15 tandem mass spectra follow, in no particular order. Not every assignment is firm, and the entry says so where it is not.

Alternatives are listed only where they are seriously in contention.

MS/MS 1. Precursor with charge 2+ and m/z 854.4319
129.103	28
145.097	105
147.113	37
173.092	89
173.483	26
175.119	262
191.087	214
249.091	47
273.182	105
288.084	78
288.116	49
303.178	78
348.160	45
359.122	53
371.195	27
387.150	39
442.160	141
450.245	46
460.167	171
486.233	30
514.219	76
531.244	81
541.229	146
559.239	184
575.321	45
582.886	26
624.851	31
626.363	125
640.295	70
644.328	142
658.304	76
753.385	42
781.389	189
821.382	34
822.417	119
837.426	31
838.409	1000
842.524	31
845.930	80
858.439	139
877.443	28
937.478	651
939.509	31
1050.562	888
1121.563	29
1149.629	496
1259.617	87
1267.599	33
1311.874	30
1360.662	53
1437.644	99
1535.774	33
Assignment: TADGDVVLVGHGHFQR 99%
Backbone bonds with an ion: 13 of 15
Taxon: Streptomyces rimosus
What each peak is:
y1	175.119
y2	303.178
y3	450.245
y5	644.328
y6	781.389
y7	838.409
y8	937.478
y9	1050.562
y10	1149.629
y10++	575.321
y11++	624.851
y14	1535.774
b2	173.092
b3	288.116
b5	460.167
b6	559.239
b7	658.304
b12	1121.563
y7-NH3	821.382
b5-H2O	442.160
b6-H2O	541.229
b7-H2O	640.295
b8-H2O	753.385
a2	145.097
a6	531.244
int(DGD)	288.084
int(ADGD)	359.122
int(GDVV)	371.195
int(DGDV)	387.150

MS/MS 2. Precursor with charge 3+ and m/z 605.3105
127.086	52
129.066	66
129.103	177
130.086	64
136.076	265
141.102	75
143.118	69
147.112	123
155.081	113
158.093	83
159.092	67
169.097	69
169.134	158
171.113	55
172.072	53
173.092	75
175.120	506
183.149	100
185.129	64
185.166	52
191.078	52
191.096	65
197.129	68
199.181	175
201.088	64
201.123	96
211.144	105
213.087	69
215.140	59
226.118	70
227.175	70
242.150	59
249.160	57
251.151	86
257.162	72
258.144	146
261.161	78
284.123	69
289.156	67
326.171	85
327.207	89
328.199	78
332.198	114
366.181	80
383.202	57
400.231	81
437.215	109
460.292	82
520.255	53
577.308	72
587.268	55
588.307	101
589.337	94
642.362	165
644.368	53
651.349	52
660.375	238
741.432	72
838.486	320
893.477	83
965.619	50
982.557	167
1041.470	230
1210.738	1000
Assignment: APVAEVTEEDIAEVVSR 90%
Backbone bonds with an ion: 6 of 16
Taxon: Streptomyces rimosus
What each peak is:
y1	175.120
y4	460.292
y5	589.337
y6	660.375
b2	169.097
b10	1041.470
y1-NH3	158.093
y6-H2O	642.362
a2	141.102

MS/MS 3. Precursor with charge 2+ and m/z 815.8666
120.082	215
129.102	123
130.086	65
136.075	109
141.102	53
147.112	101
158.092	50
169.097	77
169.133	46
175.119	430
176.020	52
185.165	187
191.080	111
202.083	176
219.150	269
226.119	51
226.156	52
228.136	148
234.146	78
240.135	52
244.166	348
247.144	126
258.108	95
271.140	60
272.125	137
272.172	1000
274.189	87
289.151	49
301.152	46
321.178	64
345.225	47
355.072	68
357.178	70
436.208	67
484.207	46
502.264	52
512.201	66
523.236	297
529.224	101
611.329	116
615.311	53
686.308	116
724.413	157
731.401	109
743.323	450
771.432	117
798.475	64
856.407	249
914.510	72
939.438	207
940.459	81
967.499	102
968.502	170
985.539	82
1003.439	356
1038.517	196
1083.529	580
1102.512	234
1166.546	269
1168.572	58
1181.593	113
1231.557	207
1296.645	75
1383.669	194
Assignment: GDVQEVM[Oxidation]LGYSDSSK 99%
Backbone bonds with an ion: 12 of 14
Taxon: Streptomyces rimosus
What each peak is:
y1	147.112
y2	234.146
y3	321.178
y4	436.208
y5	523.236
y6	686.308
y7	743.323
y8	856.407
y9	1003.439
y10	1102.512
y11	1231.557
b3	272.125
b5	529.224
y1-H2O	129.102
y1-NH3	130.086
y10-CH4SO	1038.517
b5-NH3	512.201
int(VQE)	357.178
imm(Y)	136.075

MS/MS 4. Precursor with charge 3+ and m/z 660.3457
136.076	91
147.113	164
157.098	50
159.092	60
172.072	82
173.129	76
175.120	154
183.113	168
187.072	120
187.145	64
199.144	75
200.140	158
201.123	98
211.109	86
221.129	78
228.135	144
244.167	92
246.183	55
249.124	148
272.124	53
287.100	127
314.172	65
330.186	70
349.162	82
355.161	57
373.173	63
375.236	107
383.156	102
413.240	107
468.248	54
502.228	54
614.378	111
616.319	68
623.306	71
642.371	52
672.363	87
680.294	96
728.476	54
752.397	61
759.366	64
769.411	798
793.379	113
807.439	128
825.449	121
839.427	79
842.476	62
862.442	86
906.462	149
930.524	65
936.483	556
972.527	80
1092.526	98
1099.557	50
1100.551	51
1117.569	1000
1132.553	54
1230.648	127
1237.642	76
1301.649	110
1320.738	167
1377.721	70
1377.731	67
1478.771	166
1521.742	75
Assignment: KNPGLVDTFAPSANVSYAK 90%
Backbone bonds with an ion: 7 of 18
Taxon: Streptomyces rimosus
What each peak is:
y1	147.113
y4	468.248
y7	752.397
y8	839.427
y9	936.483
b8	825.449
b9	972.527
y2-H2O	200.140
y2-NH3	201.123
b8-H2O	807.439
imm(Y)	136.076

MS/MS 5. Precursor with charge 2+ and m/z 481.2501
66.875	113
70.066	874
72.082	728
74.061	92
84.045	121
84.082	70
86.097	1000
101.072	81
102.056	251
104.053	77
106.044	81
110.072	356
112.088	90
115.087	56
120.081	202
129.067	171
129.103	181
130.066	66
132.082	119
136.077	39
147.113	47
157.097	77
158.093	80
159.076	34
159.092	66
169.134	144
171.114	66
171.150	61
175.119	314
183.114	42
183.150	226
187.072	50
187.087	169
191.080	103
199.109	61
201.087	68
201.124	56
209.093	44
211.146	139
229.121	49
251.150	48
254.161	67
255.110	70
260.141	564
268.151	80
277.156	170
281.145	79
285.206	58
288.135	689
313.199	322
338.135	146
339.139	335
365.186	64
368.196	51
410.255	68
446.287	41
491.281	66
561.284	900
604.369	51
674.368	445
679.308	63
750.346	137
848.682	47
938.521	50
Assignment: TWLPTMGR 85%
Backbone bonds with an ion: 3 of 7
Taxon: Streptomyces rimosus
What each peak is:
y1	175.119
y5	561.284
y5++	281.145
y6	674.368
b2	288.135
y1-NH3	158.093
a1	74.061
a2	260.141
int(PT-CO)	171.114
int(LP-CO)	183.150
int(PT)	199.109
int(LP)	211.146
imm(P)	70.066
imm(L/I)	86.097
imm(M)	104.053
imm(R-NH3)	112.088
imm(W)	159.092

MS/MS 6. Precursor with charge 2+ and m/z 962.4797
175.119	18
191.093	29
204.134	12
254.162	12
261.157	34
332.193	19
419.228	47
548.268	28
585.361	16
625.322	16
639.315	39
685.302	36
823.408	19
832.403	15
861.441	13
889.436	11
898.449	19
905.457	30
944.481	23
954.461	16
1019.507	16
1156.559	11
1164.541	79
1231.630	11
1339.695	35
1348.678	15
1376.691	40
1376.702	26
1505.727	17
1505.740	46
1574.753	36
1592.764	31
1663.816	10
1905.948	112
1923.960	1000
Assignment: RPGAGETVHGSDLVESAGGK 99%
Backbone bonds with an ion: 11 of 19
Taxon: Streptomyces rimosus
What each peak is:
y2	204.134
y3	261.157
y4	332.193
y5	419.228
y6	548.268
y11	1019.507
y12	1156.559
b2	254.162
b9	905.457
b12	1164.541
b13++	639.315
b14	1376.691
b15	1505.740
b16	1592.764
b17	1663.816
b17++	832.403
b19++	889.436
b10-H2O	944.481
b16-H2O	1574.753
b17-H2O++	823.408
precursor	1923.960

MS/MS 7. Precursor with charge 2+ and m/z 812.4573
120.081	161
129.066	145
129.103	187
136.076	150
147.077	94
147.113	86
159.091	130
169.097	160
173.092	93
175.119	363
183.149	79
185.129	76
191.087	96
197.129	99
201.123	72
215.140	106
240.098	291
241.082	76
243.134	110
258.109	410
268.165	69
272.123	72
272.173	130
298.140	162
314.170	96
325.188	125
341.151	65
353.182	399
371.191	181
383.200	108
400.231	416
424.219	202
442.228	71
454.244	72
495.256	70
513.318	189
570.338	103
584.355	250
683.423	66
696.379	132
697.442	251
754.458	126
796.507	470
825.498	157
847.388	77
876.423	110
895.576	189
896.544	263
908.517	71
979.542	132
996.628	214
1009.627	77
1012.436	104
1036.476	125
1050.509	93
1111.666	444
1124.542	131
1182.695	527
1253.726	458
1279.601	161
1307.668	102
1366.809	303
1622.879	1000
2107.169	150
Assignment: EQLAADTVVLALPQR 99%
Backbone bonds with an ion: 12 of 14
Taxon: Streptomyces rimosus
What each peak is:
y1	175.119
y3	400.231
y4	513.318
y5	584.355
y6	697.442
y7	796.507
y8	895.576
y9	996.628
y10	1111.666
y11	1182.695
y12	1253.726
y13	1366.809
b2	258.109
b3	371.191
b4	442.228
y3-NH3	383.200
b2-H2O	240.098
b2-NH3	241.082
b3-H2O	353.182
b4-H2O	424.219
b5-H2O	495.256
int(LA)	185.129
int(TV)	201.123

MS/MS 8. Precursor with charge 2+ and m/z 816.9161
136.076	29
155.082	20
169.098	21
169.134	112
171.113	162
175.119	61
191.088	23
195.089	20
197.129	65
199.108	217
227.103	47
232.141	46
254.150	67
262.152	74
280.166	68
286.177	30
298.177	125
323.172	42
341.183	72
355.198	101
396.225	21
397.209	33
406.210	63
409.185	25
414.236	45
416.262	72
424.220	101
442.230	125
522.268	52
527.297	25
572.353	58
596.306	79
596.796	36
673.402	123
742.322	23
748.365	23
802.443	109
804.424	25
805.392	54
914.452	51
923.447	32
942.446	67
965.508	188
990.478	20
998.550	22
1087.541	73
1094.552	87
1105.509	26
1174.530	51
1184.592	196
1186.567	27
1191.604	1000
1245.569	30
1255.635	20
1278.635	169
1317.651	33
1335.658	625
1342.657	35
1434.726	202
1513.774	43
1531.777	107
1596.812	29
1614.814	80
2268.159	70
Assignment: TPVGSPEYETGVALGR 99%
Backbone bonds with an ion: 13 of 15
Taxon: Streptomyces rimosus
What each peak is:
y1	175.119
y2	232.141
y4	416.262
y6	572.353
y7	673.402
y8	802.443
y9	965.508
y10	1094.552
y11	1191.604
y11++	596.306
y12	1278.635
y13	1335.658
y14	1434.726
y15	1531.777
b2	199.108
b3	298.177
b4	355.198
b5	442.230
y13-H2O	1317.651
y15-H2O	1513.774
b3-H2O	280.166
b5-H2O	424.220
a2	171.113
a5	414.236
int(PV-CO)	169.134
int(PV)	197.129
int(PE)	227.103
int(PVG)	254.150
int(PVGS)	341.183
imm(Y)	136.076

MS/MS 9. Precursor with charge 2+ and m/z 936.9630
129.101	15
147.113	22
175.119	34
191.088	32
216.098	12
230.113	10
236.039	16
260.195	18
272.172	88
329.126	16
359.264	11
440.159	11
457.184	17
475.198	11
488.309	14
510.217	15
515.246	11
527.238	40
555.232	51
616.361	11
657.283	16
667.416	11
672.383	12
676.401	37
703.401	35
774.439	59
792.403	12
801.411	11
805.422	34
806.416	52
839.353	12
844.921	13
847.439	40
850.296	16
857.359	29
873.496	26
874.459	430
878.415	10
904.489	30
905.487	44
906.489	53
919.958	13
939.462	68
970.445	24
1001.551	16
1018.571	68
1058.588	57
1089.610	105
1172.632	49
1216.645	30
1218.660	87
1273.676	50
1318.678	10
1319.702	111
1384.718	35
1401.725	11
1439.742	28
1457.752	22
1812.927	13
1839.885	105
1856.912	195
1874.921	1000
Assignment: WSSGHTEAIVTTSQAAAR 60%
What each peak is:
y1	175.119
y8	805.422
y9	904.489
y13	1318.678
b5	555.232
a5	527.238

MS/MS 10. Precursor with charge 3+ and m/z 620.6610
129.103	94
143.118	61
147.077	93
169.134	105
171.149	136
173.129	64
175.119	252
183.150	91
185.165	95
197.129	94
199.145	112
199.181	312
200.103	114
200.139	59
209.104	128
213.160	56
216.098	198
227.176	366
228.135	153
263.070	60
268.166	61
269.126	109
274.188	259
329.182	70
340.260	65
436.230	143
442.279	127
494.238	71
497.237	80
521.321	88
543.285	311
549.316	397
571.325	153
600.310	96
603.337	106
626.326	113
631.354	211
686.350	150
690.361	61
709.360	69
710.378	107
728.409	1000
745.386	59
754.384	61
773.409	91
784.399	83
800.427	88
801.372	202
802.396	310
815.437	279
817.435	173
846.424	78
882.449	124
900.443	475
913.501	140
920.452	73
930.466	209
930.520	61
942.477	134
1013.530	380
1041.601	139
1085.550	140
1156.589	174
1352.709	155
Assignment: HALNLPGNLDSPGGQLTR 99%
Backbone bonds with an ion: 9 of 17
Taxon: Streptomyces rimosus
What each peak is:
y1	175.119
y6	631.354
y7	728.409
y8	815.437
y9	930.466
b2	209.104
b4	436.230
b5	549.316
b8	817.435
b9	930.520
b16-NH3++	784.399
a5	521.321
int(LPG)	268.166
int(PGN)	269.126
int(PGNLD)	497.237

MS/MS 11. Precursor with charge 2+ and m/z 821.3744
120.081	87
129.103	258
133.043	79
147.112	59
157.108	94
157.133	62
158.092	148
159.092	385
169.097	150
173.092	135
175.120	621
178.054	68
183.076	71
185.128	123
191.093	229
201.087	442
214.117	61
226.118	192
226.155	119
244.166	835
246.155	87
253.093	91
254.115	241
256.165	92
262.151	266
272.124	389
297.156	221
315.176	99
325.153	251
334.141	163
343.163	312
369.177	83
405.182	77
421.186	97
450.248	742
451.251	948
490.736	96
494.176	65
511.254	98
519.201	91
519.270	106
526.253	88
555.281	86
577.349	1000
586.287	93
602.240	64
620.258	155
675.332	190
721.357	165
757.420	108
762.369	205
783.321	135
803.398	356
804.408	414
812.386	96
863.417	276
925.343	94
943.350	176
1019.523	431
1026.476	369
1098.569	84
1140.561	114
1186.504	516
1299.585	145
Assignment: EAAALC[Carbamidomethyl]YTSGTTGDPK 99%
Backbone bonds with an ion: 10 of 15
Taxon: Streptomyces rimosus
What each peak is:
y1	147.112
y2	244.166
y7	675.332
y8	762.369
y9	863.417
y10	1026.476
y11	1186.504
y12	1299.585
b2	201.087
b3	272.124
b4	343.163
y1-H2O	129.103
y2-H2O	226.155
b2-H2O	183.076
b3-H2O	254.115
b4-H2O	325.153
a2	173.092
int(AAA)	214.117
int(AAL)	256.165
imm(C(cam))	133.043

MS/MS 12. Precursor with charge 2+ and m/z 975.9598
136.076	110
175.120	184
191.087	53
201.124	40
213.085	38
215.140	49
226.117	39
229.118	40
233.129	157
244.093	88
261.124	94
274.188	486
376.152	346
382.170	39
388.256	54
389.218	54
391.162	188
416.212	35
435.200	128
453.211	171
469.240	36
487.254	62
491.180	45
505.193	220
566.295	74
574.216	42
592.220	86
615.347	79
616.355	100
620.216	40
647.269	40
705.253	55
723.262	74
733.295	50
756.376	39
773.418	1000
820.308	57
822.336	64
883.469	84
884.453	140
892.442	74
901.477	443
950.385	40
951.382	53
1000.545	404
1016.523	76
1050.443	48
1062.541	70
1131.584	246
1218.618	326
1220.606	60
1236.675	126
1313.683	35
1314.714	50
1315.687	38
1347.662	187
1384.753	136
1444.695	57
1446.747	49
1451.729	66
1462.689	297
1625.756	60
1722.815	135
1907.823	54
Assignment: IDPYDESMVQPSSIDVR 99%
Backbone bonds with an ion: 12 of 16
Taxon: Streptomyces rimosus
What each peak is:
y1	175.120
y2	274.188
y3	389.218
y7	773.418
y8	901.477
y9	1000.545
y10	1131.584
y10++	566.295
y11	1218.618
y12	1347.662
y13	1462.689
y14	1625.756
y15	1722.815
b2	229.118
b8	951.382
b9	1050.443
y8-H2O	883.469
y8-NH3	884.453
y13-H2O	1444.695
a2	201.124
int(PY-CO)	233.129
int(PY)	261.124
int(DPY)	376.152
int(DPYD)	491.180
int(PYDE)	505.193
imm(Y)	136.076

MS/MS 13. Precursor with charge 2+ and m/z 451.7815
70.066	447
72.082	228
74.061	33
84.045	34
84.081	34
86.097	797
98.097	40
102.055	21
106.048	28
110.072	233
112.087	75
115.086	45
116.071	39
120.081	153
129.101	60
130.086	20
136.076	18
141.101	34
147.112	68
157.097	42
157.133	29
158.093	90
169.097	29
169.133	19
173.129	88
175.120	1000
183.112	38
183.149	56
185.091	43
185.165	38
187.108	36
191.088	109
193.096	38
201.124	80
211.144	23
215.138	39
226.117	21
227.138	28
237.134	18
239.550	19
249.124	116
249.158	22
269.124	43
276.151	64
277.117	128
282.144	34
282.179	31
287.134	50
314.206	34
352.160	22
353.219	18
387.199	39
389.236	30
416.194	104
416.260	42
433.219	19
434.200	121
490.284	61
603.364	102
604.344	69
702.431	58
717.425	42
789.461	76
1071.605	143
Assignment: LSVITLEK 99%
Backbone bonds with an ion: 7 of 7
Taxon: Streptomyces rimosus
What each peak is:
y1	147.112
y2	276.151
y3	389.236
y4	490.284
y5	603.364
y6	702.431
y7	789.461
b2	201.124
y1-H2O	129.101
y1-NH3	130.086
y4-NH3++	237.134
b2-H2O	183.112
b3-H2O	282.179
a2	173.129
int(VIT)	314.206
imm(V)	72.082
imm(T)	74.061
imm(E-H2O)	84.045
imm(K-NH3)	84.081
imm(L/I)	86.097
imm(E)	102.055

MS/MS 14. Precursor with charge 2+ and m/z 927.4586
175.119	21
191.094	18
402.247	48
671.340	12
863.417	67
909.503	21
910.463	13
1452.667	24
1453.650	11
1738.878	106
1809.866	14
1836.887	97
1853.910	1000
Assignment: DSTTGHETVVRPGDVQR 90%
Backbone bonds with an ion: 4 of 16
Taxon: Streptomyces rimosus
What each peak is:
y1	175.119
y3	402.247
y6	671.340
y16	1738.878
b14	1452.667
y8-NH3	909.503
precursor	1853.910

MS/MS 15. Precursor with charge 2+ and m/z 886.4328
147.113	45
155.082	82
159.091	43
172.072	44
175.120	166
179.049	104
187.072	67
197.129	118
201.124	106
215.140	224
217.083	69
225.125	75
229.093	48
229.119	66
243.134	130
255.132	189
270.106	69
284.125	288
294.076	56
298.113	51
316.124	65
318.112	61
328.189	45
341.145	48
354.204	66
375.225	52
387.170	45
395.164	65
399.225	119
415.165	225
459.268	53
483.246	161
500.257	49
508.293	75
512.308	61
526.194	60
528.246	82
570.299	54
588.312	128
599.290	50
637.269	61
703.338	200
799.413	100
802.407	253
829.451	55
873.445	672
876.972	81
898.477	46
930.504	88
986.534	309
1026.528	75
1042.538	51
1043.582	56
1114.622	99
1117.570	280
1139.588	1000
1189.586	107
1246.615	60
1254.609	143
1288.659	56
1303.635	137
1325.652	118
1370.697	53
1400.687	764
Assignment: EIEPGEMIAVDENGLR 99%
Backbone bonds with an ion: 12 of 15
Taxon: Streptomyces rimosus
What each peak is:
y1	175.120
y4	459.268
y5	588.312
y6	703.338
y7	802.407
y8	873.445
y9	986.534
y10	1117.570
y11	1246.615
y12	1303.635
y13	1400.687
b2	243.134
y5-H2O	570.299
b2-H2O	225.125
a2	215.140
int(PG)	155.082
int(NG)	172.072
int(GE)	187.072
int(EPG)	284.125
int(GEM)	318.112
int(IAVD)	399.225
int(PGEM)	415.165
int(PGEMIA)	599.290

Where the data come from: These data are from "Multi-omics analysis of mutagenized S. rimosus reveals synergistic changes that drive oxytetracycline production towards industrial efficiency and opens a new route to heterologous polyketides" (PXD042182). Species of origin: Streptomyces rimosus subsp. rimosus. Digest: trypsin. The measurements were made on Q Exactive HF. Peaks come from MaxQuant's processed lists, in which most multiply charged fragments are given as 1+.